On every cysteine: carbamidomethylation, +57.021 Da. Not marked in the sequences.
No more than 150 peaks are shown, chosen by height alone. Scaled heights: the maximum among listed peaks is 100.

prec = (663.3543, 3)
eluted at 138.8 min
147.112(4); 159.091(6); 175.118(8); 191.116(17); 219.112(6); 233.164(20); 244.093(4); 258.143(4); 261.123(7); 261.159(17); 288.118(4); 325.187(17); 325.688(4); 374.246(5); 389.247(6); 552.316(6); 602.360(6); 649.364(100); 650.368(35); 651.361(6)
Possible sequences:
1. LFILDYQDAFIPYLTR	90%
PTMs: none
Calculated mass: 1987.0455 Da
Mass error: -2.2 ppm
Intensity explained: 92%
Precursor neutral mass: 1987.041 Da
Peak annotations: 175.118: y1, 389.247: y3, 552.316: y4, 649.364: y5, 325.187: y5^2, 261.159: b2, 374.246: b3, 602.360: b5, 233.164: a2, 191.116: int(AF-CO), 219.112: int(AF), 244.093: int(QD), 261.123: int(PY), 325.688: y5^2 iso1, 650.368: y5 iso1

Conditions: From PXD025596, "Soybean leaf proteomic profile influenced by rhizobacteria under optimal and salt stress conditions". Biological source: Glycine max. Sample conditions: material: leaf; setting: growth chamber, vermiculite; time: 28 days after planting. The proteins had been digested by trypsin. Instrument used: Q Exactive HF.